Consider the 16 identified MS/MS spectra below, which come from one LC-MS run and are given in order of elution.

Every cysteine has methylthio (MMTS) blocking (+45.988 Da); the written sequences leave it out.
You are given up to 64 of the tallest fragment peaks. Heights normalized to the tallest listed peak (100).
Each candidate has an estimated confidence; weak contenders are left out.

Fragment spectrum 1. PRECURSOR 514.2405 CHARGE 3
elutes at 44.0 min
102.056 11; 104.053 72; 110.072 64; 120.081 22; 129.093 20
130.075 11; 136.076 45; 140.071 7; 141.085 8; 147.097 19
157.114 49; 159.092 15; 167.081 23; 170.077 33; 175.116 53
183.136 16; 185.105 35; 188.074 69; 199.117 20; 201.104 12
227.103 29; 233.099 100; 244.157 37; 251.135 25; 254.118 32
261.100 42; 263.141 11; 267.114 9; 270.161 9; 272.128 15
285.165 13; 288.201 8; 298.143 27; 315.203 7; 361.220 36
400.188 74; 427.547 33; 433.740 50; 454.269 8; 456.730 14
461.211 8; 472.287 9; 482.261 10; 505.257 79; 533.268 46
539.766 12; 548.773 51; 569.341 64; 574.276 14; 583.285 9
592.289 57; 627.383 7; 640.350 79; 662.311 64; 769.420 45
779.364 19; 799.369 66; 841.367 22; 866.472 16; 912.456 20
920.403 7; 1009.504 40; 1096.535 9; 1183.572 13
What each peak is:
ion	m/z
a2+	233.099
y9++	505.257
y7++	400.188
imm. M	104.053
y7+	799.369
y6+	662.311
imm. H	110.072
y11++	592.289
y1+	175.116
y10++	548.773
y5+	533.268
y9+	1009.504
y3+	361.220
y12+++	427.547
int. EP	227.103
y8+	912.456
y8++	456.730
y11+	1183.572
y10-H2O++	539.766
imm. E	102.056
int. PSSPL	482.261
y11-H2O++	583.285
y10+	1096.535
Best match: MEPSSPLHEGDSVR
Est. probability: 99%

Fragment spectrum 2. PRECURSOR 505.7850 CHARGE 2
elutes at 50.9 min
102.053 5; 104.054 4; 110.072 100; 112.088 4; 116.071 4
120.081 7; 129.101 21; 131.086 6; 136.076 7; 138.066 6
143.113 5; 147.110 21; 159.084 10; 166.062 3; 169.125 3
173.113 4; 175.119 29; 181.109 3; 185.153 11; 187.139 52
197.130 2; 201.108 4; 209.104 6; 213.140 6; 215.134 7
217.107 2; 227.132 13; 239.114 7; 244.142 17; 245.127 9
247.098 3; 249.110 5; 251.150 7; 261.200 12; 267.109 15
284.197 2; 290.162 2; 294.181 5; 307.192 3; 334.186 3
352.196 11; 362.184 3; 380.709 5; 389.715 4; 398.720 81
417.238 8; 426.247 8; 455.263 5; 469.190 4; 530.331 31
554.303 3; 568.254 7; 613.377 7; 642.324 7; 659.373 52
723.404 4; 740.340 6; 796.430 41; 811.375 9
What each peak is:
ion	m/z
imm. H	110.072
y6++	398.720
y5+	659.373
y6+	796.430
y4+	530.331
y1+	175.119
int. HE	267.109
b3+	352.196
int. HE-CO	239.114
int. LH	251.150
y7++	455.263
imm. R-NH3	112.088
y6-H2O++	389.715
b3-H2O+	334.186
b2-H2O+	197.130
Best match: TLHELLER
Est. probability: 99%

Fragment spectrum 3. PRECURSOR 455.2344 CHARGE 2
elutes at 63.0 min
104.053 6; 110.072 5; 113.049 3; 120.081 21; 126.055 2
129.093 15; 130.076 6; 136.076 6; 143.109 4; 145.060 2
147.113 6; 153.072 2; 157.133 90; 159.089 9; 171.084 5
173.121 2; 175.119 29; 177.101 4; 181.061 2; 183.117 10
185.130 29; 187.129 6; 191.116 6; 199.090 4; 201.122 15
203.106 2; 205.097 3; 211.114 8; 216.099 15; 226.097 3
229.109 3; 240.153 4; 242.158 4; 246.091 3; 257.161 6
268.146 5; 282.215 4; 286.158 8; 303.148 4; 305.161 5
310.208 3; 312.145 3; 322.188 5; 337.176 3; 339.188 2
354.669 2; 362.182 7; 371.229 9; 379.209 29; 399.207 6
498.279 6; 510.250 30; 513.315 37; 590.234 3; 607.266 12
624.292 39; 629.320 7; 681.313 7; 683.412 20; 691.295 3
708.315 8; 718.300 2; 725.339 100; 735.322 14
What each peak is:
ion	m/z
y6+	725.339
a2+	157.133
y5+	624.292
y4+	510.250
y3+	379.209
y1+	175.119
b2+	185.130
imm. F	120.081
int. TN	216.099
y5-NH3+	607.266
y6-NH3+	708.315
y3-NH3+	362.182
imm. M	104.053
y2-NH3+	305.161
y2+	322.188
int. GF-CO	177.101
int. GF	205.097
int. NM	246.091
Best match: ALTNMGFR
Est. probability: 99%

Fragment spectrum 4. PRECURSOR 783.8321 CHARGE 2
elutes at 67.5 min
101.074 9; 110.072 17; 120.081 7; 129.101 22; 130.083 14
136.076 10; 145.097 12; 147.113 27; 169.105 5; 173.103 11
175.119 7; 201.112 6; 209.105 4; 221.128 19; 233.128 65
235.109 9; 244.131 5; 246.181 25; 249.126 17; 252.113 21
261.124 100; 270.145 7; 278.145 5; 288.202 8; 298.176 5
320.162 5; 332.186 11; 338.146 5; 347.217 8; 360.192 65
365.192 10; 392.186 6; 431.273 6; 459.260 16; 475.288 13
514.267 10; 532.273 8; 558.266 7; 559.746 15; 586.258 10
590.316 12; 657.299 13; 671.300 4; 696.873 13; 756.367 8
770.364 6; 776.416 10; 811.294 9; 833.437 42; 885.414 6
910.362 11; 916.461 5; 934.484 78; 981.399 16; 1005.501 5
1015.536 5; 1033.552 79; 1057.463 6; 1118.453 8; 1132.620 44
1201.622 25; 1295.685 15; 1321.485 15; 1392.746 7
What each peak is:
ion	m/z
y1+	147.113
y2+	246.181
y1-H2O+	129.101
a2+	221.128
b2+	249.126
imm. H	110.072
y9+	981.399
b12+	1321.485
b6+	657.299
y8+	910.362
b5+	586.258
y7+	811.294
b7+	756.367
y10+	1118.453
a5+	558.266
imm. F	120.081
b8+	885.414
b10+	1057.463
b3+	320.162
int. AEH	338.146
Best match: TFAEHAVEGDCDVK
Est. probability: 99%
Probable second peptide in the scan: TAPYVVTGSVDQTVK (2+), giving b3+ 270.145, y4+ 475.288, b5+ 532.273, y5+ 590.316, y7+ 776.416, y8+ 833.437, y9+ 934.484, y10+ 1033.552, y11+ 1132.620, y12+ 1295.685

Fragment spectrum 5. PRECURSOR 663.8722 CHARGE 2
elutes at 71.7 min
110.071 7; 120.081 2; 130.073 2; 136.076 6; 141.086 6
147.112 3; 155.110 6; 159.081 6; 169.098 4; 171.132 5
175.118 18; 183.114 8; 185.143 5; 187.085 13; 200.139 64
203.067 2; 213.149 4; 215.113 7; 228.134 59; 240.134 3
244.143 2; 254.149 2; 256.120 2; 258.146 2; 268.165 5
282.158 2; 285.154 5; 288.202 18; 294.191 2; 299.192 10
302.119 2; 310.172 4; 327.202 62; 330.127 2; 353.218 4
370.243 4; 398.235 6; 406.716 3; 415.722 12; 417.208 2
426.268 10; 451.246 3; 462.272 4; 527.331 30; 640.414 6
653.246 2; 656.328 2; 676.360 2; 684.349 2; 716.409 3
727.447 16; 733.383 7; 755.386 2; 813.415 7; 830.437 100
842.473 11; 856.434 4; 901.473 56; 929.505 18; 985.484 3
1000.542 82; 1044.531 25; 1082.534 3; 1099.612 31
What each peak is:
ion	m/z
y8+	830.437
y10+	1000.542
a2+	200.139
b3+	327.202
b2+	228.134
y9+	901.473
y11+	1099.612
y1+	175.118
y2+	288.202
y8++	415.722
b4+	426.268
y8-NH3+	813.415
y7+	733.383
int. VAP	268.165
b3-NH3+	310.172
int. AP	169.098
y8-H2O++	406.716
y6+	676.360
Best match: NLVVAPGTSAELR
Est. probability: 99%

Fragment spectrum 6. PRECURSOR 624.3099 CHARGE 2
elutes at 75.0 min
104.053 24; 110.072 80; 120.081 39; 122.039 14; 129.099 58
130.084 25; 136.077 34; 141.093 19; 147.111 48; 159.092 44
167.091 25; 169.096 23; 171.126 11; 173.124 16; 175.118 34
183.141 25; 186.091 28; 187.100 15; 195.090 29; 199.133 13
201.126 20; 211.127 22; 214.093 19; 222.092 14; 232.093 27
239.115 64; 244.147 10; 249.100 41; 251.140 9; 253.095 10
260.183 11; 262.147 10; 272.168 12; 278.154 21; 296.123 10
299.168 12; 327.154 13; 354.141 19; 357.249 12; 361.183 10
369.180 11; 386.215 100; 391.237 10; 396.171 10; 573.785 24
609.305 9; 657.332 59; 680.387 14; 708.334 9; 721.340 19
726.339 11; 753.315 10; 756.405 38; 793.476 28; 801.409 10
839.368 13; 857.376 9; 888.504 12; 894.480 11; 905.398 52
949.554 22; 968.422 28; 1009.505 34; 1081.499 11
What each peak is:
ion	m/z
imm. H	110.072
b2+	239.115
y1+	147.111
y9+	1009.505
y1-NH3+	130.084
y10++	573.785
imm. M	104.053
y2+	278.154
b3+	354.141
b8-H2O+	839.368
y8+	894.480
b7+	726.339
y3+	391.237
y5+	609.305
b7-H2O+	708.334
b8+	857.376
Best match: THDATLSMLMK
Est. probability: 99%
Probable second peptide in the scan: SGSLCVGVDPNR (2+), giving y1+ 175.118, b3+ 232.093, y3+ 386.215, y6+ 657.332, y8+ 905.398

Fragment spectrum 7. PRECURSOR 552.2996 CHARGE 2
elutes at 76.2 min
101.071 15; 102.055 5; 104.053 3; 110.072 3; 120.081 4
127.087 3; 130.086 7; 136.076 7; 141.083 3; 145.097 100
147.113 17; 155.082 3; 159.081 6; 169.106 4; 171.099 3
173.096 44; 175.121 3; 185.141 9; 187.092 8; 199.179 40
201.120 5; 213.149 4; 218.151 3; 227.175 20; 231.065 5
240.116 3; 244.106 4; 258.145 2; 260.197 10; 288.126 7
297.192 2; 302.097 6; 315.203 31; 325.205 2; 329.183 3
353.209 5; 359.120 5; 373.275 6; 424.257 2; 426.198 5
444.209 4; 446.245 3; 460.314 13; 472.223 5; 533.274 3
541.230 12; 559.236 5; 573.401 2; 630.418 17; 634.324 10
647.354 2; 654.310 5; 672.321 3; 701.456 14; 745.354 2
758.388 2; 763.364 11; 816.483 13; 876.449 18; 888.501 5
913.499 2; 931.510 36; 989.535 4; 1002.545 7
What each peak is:
ion	m/z
a2+	145.097
y9+	931.510
y1+	147.113
y6+	630.418
y7+	701.456
y8+	816.483
y4+	460.314
y2+	260.197
y1-NH3+	130.086
y10+	1002.545
int. ADD	302.097
int. DDAG	359.120
b2-H2O+	155.082
int. AGLS	329.183
int. GLS	258.145
y9-H2O+	913.499
y5+	573.401
Best match: TADDAGLSLIK
Est. probability: 99%
Probable second peptide in the scan: LLLETSMPAK (2+), giving y2+ 218.151, b2+ 227.175, y3+ 315.203, y4+ 446.245, y5+ 533.274, y6+ 634.324, y7+ 763.364, y8+ 876.449, y9+ 989.535

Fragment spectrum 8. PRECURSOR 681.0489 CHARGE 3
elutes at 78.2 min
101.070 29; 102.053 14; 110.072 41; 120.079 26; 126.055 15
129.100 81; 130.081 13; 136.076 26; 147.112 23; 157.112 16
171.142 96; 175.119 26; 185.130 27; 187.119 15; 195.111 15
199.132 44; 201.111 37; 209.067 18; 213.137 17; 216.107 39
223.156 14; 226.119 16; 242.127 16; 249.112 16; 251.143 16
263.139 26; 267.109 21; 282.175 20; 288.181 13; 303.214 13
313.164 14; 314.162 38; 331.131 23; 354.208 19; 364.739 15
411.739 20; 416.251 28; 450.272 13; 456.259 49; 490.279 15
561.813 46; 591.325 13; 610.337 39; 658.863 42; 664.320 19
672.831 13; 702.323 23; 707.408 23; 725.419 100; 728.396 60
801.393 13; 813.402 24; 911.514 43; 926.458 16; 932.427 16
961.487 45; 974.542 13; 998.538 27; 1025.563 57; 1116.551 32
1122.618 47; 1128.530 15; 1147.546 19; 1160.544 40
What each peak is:
ion	m/z
b7+	725.419
y7+	728.396
y10+	1025.563
y11+	1122.618
y11++	561.813
y13++	658.863
y12++	610.337
imm. Q	101.070
y4+	416.251
b7-H2O+	707.408
y1+	147.112
b8++	411.739
b7-H2O++	354.208
b4-H2O+	450.272
Best match: KEPLASVPPPPSLPSQPTAK
Est. probability: 90%

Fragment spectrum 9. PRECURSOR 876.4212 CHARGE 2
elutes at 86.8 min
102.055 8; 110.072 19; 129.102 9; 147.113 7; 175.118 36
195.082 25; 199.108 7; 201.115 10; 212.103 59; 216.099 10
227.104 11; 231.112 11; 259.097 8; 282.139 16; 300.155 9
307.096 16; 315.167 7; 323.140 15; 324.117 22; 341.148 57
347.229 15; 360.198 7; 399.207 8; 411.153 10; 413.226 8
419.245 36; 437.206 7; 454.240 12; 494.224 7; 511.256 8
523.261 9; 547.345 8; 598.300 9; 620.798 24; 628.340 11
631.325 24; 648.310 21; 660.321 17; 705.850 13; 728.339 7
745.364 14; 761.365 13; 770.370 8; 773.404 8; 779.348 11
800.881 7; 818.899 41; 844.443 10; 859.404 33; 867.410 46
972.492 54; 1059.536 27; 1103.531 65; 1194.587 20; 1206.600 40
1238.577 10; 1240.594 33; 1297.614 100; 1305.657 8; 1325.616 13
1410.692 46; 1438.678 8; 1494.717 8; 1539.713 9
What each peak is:
ion	m/z
y8+	972.492
precursor-H2O++	867.410
y10+	1206.600
y1+	175.118
y9+	1059.536
imm. H	110.072
y5+	660.321
y7+	844.443
y4+	523.261
y11+	1305.657
y6+	773.404
a1+	102.055
y3+	360.198
Best match: EESTVFSQAIHYANR
Est. probability: 99%
Probable second peptide in the scan: NPEIGHMLNNPDIMR (2+), giving b2+ 212.103, y3+ 419.245, y5+ 631.325, b6+ 648.310, y6+ 745.364, b7+ 779.348, y7+ 859.404, y9+ 1103.531, y10+ 1240.594, y11+ 1297.614, y12+ 1410.692

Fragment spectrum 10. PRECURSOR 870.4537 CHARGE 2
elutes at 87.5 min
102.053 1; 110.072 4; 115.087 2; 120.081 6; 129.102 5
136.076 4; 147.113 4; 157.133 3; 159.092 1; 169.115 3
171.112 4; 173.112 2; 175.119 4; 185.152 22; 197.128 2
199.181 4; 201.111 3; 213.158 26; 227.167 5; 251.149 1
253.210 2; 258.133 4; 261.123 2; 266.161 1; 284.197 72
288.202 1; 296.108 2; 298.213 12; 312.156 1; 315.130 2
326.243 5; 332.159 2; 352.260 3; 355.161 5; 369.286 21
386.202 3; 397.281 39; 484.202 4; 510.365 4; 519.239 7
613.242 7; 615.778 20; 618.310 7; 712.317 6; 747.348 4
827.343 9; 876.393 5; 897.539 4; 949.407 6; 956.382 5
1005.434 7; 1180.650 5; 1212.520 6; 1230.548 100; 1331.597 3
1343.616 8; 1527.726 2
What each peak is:
ion	m/z
y10+	1230.548
b3+	284.197
b4+	397.281
b2+	213.158
a4+	369.286
y10++	615.778
int. ALI	298.213
y11+	1343.616
y4+	519.239
y8+	1005.434
y5+	618.310
int. PQEEE	613.242
int. PQEEEV	712.317
y1-H2O+	129.102
int. PQE	355.161
y7+	876.393
y6+	747.348
int. PQEE	484.202
int. VA	171.112
b5+	510.365
y1+	147.113
y3-H2O+	386.202
Best match: IVALIPQEEEVDEQK
Est. probability: 99%

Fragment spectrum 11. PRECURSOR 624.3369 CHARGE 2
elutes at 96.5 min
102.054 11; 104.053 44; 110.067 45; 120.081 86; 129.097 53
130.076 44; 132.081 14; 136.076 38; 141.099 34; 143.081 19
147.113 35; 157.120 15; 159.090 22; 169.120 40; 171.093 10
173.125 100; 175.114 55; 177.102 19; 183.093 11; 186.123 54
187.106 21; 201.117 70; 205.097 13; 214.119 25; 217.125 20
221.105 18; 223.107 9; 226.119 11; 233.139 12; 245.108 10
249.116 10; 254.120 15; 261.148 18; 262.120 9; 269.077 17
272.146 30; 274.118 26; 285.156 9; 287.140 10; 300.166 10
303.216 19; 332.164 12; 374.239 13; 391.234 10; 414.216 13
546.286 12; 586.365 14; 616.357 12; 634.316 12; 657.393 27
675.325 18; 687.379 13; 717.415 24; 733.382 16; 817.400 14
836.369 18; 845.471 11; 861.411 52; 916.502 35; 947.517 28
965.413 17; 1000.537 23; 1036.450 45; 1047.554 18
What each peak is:
ion	m/z
imm. M	104.053
y1+	147.113
y8+	916.502
y6+	717.415
y9+	1047.554
y3+	374.239
b3+	332.164
imm. E	102.054
y7+	845.471
Best match: SLMAQTLENIK
Est. probability: 90%

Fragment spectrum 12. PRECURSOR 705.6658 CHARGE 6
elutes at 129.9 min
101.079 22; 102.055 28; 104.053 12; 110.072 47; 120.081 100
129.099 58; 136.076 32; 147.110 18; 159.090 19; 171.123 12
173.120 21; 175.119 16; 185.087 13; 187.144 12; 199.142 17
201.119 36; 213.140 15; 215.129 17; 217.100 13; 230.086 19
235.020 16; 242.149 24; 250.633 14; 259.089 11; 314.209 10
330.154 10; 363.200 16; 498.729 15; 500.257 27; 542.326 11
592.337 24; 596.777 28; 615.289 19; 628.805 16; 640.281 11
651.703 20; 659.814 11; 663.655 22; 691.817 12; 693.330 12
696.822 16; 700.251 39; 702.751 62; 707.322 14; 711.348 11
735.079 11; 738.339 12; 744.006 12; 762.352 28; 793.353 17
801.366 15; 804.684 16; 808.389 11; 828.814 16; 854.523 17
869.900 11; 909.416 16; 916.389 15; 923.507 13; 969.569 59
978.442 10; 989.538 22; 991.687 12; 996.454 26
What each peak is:
ion	m/z
imm. F	120.081
imm. H	110.072
imm. E	102.055
y6+	762.352
y4+	500.257
y8+	996.454
y5+	615.289
y1+	175.119
b12++	696.822
y7+	909.416
y10++	628.805
y3+	363.200
y8++	498.729
y13++	801.366
b8+	916.389
y4++	250.633
b13-H2O++	738.339
y11++	693.330
b11++	640.281
y14++	869.900
y8-H2O+	978.442
Best match: KEEEEEAAPHELTEEEKQQILHSEEFLSFFDHSTR
Est. probability: 90%

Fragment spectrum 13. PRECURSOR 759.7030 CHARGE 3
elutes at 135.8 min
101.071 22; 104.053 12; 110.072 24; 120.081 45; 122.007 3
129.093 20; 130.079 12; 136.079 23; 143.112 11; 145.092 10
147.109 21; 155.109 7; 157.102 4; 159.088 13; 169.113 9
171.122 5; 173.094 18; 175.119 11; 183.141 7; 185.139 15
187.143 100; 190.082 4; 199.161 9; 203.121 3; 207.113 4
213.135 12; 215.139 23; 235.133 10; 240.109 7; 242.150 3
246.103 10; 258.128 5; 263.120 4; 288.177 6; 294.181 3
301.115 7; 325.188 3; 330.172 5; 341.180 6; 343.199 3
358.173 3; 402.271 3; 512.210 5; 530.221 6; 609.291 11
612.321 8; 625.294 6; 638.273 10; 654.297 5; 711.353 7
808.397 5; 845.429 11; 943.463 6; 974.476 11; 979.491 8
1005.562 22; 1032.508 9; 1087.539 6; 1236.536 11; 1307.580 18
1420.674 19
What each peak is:
ion	m/z
a2+	187.143
imm. F	120.081
imm. H	110.072
b2+	215.139
imm. Q	101.071
y12+	1420.674
y11+	1307.580
y7+	845.429
y8+	974.476
y10+	1236.536
int. DGQ	301.115
y9+	1087.539
b6-H2O+	625.294
y11++	654.297
b3+	330.172
int. QTI-H2O	325.188
int. QQT	358.173
int. QTI	343.199
Best match: TIDGQQTIIACIESHQFQAK
Est. probability: 90%

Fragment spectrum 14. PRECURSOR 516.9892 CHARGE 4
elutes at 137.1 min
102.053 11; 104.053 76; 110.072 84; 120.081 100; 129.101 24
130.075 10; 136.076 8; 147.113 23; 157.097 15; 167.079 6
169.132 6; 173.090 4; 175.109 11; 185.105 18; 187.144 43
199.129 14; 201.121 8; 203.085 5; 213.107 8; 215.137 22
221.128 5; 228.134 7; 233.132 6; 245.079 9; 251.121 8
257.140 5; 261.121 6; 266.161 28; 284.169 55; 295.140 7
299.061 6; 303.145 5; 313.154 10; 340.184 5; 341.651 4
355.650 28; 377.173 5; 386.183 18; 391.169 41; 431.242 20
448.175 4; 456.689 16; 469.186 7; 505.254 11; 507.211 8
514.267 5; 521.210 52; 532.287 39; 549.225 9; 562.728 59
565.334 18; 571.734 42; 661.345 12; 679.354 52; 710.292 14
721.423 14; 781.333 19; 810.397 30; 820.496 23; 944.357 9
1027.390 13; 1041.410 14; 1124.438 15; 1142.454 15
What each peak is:
ion	m/z
imm. F	120.081
imm. H	110.072
imm. M	104.053
b10-H2O++	562.728
y2+	284.169
b9++	521.210
y5+	679.354
int. TL-CO	187.144
b10++	571.734
b7++	391.169
y4+	532.287
y6+	810.397
b6++	355.650
y2-H2O+	266.161
y1-H2O+	129.101
y1+	147.113
int. TL	215.137
y3+	431.242
b7+	781.333
int. TFH	386.183
b8++	456.689
a2+	157.097
b10+	1142.454
b9+	1041.410
b6+	710.292
y5-H2O+	661.345
b3+	313.154
int. MEHA	469.186
b3-H2O+	295.140
b2-H2O+	167.079
int. AM	203.085
y5++	340.184
b8-NH3++	448.175
Best match: PSQMEHAMETLMFTFHK
Est. probability: 99%

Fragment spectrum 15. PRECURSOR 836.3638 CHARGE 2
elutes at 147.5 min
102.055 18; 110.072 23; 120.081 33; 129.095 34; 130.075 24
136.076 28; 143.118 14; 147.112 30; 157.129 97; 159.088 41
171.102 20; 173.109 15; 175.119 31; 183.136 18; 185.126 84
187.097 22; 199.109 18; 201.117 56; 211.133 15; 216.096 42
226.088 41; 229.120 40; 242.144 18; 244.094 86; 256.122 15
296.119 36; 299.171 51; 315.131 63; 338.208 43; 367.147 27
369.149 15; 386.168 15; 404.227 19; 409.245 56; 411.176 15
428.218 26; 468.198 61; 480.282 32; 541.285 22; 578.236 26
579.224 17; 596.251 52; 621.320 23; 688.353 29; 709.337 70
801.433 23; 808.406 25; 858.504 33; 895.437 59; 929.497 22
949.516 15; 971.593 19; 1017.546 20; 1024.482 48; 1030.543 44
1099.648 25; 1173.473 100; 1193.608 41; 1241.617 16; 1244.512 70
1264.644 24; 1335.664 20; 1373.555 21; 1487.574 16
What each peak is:
ion	m/z
y10+	1173.473
b2+	185.126
y11+	1244.512
y6+	709.337
int. NEA	315.131
y4+	468.198
y8+	895.437
y5+	596.251
b3+	299.171
y9+	1024.482
y1+	147.112
y3+	367.147
b4+	428.218
y5-H2O+	578.236
y7+	808.406
y12+	1373.555
imm. E	102.055
y5-NH3+	579.224
y13+	1487.574
Best match: ALNEACESVIQTACK
Est. probability: 99%

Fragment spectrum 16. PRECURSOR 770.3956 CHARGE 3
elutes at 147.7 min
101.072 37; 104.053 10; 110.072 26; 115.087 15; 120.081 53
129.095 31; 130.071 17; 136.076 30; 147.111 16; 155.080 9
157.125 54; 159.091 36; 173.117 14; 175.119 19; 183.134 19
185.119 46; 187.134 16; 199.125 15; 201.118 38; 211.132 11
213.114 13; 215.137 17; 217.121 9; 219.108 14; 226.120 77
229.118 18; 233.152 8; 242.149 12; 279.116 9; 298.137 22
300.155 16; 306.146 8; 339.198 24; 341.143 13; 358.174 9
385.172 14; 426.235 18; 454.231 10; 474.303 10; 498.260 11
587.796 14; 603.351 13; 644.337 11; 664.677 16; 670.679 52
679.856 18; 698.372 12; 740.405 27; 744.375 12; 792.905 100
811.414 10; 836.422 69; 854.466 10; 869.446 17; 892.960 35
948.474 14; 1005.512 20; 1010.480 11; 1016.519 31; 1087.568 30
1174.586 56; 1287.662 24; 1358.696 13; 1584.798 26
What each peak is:
ion	m/z
y14++	792.905
int. PQ	226.120
y15++	836.422
y10+	1174.586
imm. F	120.081
y18+++	670.679
imm. Q	101.072
y16++	892.960
y8+	1016.519
y6+	740.405
y14+	1584.798
imm. H	110.072
y11+	1287.662
int. PEA	298.137
y18++	1005.512
y1+	175.119
int. LD	229.118
y12++	679.856
int. PQLS	426.235
y7+	869.446
b3+	300.155
y10++	587.796
int. SPEA	385.172
y17-NH3++	948.474
int. DPQ	341.143
y12+	1358.696
y5+	603.351
int. QL	242.149
y13++	744.375
y11++	644.337
y4+	474.303
int. LDPQ	454.231
int. SAF	306.146
Best match: ALDPQLSPEALSAFEHEVLSR
Est. probability: 99%

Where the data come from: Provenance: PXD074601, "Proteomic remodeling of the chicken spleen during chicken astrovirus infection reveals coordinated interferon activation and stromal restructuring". In terms of species, the sample is from Gallus gallus. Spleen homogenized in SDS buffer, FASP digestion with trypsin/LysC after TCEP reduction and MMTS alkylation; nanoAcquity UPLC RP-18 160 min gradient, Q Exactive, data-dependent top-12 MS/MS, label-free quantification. The sample: strain: specific-pathogen-free White Leghorn; material: spleen; time: 4 days post-infection. Enzyme used for proteolysis: trypsin. Spectrometer: Q Exactive.